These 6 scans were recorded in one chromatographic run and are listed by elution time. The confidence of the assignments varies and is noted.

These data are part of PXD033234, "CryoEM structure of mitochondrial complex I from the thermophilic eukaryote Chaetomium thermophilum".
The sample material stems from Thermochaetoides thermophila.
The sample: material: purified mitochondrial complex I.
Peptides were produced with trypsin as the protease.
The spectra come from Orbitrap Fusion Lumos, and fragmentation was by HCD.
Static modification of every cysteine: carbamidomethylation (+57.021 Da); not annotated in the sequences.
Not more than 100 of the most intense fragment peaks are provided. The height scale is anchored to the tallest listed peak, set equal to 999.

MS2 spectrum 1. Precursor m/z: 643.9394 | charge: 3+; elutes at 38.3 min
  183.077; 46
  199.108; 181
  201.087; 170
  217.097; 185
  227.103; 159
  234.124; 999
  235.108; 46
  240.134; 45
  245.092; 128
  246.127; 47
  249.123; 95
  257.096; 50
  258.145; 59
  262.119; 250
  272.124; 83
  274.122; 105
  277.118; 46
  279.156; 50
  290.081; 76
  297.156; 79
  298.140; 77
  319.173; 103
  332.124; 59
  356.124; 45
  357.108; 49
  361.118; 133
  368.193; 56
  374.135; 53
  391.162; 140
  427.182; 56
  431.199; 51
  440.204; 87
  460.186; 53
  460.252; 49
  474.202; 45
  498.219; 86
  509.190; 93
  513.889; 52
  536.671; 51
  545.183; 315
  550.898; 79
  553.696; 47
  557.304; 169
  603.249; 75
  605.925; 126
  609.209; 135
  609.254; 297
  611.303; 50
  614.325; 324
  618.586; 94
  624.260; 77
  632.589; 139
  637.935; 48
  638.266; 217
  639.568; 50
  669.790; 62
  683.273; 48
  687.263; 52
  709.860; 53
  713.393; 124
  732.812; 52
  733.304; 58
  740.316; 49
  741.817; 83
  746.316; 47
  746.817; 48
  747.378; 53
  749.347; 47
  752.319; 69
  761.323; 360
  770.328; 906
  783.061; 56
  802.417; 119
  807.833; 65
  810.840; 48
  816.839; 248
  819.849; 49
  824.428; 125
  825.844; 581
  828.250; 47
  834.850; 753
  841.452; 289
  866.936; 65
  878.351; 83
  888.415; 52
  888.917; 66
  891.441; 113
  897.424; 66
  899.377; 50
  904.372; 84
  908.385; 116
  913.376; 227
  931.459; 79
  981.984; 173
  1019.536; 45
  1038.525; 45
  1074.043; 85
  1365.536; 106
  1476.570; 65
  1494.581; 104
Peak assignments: y4 = 460.252, y5 = 557.304, y5^2 = 279.156, y6 = 614.325, y7 = 713.393, y8 = 841.452, y12^2 = 669.790, y14^2 = 741.817, y15^2 = 770.328, y15^3 = 513.889, y16^2 = 834.850, y17^2 = 908.385, y17^3 = 605.925, b2 = 262.119, b3 = 391.162, y8-NH3 = 824.428, y14-H2O^2 = 732.812, y14-NH3^2 = 733.304, y15-H2O^2 = 761.323, y16-H2O^2 = 825.844, y17-H2O^2 = 899.377, b2-NH3 = 245.092, b3-NH3 = 374.135, a2 = 234.124, precursor-H2O^3 = 637.935, precursor-NH3^3 = 638.266, int(FE-CO) = 249.123, int(FE) = 277.118
Putative peptide: NFEGGSSAWDQVGPGIDR with a calcium ion in place of two protons (+37.947 Da); the site is not settled
Reliability: 90%
Other contenders: none found

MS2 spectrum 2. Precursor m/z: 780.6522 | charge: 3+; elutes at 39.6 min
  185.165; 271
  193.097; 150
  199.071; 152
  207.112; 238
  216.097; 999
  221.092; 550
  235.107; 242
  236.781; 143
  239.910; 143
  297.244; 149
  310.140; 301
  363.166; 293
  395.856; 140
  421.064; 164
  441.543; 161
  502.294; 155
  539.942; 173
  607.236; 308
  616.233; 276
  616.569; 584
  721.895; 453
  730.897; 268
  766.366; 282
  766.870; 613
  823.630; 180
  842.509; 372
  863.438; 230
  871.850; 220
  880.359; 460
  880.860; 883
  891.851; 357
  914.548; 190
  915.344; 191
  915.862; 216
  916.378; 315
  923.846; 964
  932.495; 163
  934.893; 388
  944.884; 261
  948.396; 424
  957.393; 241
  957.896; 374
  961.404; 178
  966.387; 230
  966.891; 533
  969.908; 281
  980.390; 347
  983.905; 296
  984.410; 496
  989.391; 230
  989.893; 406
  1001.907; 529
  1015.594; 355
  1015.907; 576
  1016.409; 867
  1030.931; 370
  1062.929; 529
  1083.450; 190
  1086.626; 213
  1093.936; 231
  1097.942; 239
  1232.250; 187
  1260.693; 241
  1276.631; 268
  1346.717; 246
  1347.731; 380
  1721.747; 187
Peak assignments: y3 = 310.140, y16^2 = 880.359, y18^2 = 989.391, y19^2 = 1062.929, b2 = 216.097, b3 = 363.166, b16^2 = 923.846, b17^2 = 980.390, b18^2 = 1015.907, y16-NH3^2 = 871.850, y18-CH4SO^2 = 957.393, y19-CH4SO^2 = 1030.931, b2-NH3 = 199.071, y16^2+i = 880.860, y18-CH4SO^2+i = 957.896, y18^2+i = 989.893, b18^2+i = 1016.409
Putative peptide: TNFM[Oxidation]APGMEEDRPMGQIAYGA with a calcium ion in place of two protons (+37.947 Da) (unlocalised)
Reliability: 40%
Other contenders: something else - 60%

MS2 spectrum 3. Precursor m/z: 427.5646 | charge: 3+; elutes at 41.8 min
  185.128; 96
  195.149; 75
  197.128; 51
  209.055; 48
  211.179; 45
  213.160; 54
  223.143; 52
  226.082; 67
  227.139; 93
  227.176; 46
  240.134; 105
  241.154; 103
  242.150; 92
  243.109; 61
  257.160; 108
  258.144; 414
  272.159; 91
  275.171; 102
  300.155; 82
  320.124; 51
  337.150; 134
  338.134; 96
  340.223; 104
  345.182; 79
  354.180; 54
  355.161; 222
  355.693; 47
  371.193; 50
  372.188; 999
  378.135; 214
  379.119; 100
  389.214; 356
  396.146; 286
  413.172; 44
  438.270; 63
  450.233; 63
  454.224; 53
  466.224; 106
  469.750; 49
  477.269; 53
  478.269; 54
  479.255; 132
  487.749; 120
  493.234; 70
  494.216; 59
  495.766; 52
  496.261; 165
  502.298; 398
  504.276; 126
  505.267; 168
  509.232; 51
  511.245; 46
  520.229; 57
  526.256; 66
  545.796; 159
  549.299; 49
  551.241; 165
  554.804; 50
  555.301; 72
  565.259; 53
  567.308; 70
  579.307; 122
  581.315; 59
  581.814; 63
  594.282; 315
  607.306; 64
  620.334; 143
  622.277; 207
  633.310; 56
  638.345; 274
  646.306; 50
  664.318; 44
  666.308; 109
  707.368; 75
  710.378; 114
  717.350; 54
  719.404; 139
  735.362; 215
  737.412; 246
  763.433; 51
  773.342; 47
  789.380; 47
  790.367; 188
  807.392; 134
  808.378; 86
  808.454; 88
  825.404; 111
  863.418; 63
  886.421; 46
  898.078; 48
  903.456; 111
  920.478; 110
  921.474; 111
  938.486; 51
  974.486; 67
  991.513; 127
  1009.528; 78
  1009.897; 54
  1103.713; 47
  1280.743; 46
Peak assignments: nothing assigned
Putative peptide: no peptide assigned

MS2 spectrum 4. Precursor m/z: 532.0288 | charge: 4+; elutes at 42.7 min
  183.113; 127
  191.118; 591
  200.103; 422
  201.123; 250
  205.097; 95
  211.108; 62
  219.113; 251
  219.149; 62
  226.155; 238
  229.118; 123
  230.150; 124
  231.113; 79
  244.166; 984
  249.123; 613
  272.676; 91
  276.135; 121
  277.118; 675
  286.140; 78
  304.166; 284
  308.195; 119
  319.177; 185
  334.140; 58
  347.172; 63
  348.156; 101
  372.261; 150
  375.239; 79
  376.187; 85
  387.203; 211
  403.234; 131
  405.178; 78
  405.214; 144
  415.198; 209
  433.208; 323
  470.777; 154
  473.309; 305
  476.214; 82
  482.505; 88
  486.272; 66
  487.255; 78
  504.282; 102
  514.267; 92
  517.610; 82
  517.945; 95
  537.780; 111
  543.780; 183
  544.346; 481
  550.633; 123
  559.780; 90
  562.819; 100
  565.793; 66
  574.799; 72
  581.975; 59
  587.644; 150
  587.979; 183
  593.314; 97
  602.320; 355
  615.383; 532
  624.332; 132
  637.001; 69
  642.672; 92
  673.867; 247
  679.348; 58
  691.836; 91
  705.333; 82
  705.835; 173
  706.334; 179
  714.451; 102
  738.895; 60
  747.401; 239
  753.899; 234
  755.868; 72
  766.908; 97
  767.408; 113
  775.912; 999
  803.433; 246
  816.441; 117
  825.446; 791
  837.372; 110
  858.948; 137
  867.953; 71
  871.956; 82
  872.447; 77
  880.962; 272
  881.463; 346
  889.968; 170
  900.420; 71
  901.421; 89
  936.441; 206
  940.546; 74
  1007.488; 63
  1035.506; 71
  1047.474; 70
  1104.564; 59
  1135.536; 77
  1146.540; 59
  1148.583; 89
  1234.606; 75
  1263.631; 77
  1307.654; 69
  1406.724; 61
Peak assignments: nothing assigned
Putative peptide: no peptide assigned

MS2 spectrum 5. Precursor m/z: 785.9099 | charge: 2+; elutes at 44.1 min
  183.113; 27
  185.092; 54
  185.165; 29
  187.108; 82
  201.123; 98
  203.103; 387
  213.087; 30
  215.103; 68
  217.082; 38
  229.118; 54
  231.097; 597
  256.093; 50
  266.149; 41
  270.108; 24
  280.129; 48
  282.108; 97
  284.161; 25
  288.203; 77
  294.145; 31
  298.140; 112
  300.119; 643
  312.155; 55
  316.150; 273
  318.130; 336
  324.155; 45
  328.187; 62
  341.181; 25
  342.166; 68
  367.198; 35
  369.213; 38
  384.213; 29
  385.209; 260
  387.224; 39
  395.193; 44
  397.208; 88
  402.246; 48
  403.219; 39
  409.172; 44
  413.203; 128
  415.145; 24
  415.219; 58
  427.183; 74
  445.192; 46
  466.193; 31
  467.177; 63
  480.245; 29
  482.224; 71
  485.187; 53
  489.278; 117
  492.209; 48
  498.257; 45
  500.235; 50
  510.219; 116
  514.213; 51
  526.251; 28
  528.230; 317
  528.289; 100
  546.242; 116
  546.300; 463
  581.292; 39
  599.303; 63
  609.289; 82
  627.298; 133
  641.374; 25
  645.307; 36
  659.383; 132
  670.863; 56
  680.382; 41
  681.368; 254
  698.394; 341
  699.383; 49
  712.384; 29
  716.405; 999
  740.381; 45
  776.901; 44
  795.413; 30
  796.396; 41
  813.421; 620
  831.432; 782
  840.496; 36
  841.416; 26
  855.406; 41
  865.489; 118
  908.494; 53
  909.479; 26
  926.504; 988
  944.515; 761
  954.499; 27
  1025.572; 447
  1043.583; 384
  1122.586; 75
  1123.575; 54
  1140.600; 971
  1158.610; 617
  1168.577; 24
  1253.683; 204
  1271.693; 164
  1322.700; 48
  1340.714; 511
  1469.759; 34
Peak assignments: y2 = 288.203, y3 = 402.246, y4 = 489.278, y5 = 546.300, y6 = 659.383, y7 = 716.405, y8 = 813.421, y9 = 926.504, y10 = 1025.572, y11 = 1140.600, y12 = 1253.683, y13 = 1340.714, y13^2 = 670.863, y14 = 1469.759, b2 = 231.097, b3 = 318.130, b5 = 546.242, b6 = 645.307, b8 = 855.406, y5-H2O = 528.289, y6-H2O = 641.374, y7-H2O = 698.394, y7-NH3 = 699.383, y8-H2O = 795.413, y8-NH3 = 796.396, y9-H2O = 908.494, y9-NH3 = 909.479, y11-H2O = 1122.586, y11-NH3 = 1123.575, y13-H2O = 1322.700, b2-H2O = 213.087, b3-H2O = 300.119, b4-H2O = 413.203, b5-H2O = 528.230, b6-H2O = 627.298, b7-H2O = 740.381, a2 = 203.103, precursor-H2O^2 = 776.901, int(SI-H2O) = 183.113, int(DV-CO) = 187.108, int(SI) = 201.123, int(DV) = 215.103, int(ES) = 217.082, int(ID) = 229.118, int(SID-H2O) = 298.140, int(SID) = 316.150, int(IDV) = 328.187, int(VLD[Dehydrated]G) = 367.198, int(SIDV) = 415.219, int(ESID) = 445.192
Putative peptide: TESIDVLD[Dehydrated]GLGSNIR
Reliability: 90%
Other contenders: none found
Calculated monoisotopic mass: 1569.7998 Da

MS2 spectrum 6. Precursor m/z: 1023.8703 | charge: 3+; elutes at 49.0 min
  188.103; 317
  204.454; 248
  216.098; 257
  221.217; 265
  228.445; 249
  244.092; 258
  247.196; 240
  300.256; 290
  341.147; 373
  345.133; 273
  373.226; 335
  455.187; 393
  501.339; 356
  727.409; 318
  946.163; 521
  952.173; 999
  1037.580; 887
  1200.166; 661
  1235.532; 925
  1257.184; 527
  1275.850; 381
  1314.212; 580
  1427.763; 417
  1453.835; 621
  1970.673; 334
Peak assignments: y4 = 501.339, y12 = 1453.835, y12^2 = 727.409, y17^2 = 1037.580, y20^2 = 1200.166, y21^2 = 1257.184, y22^2 = 1314.212, b2 = 216.098, a2 = 188.103, int(EN) = 244.092, int(PEN) = 341.147, int(PFK) = 373.226, int(PENN) = 455.187
Putative peptide: NTPENNPDIPFKFTPENEKIIEQILK at M+1
Reliability: 90%
Other contenders: none found
Calculated monoisotopic mass: 3067.5866 Da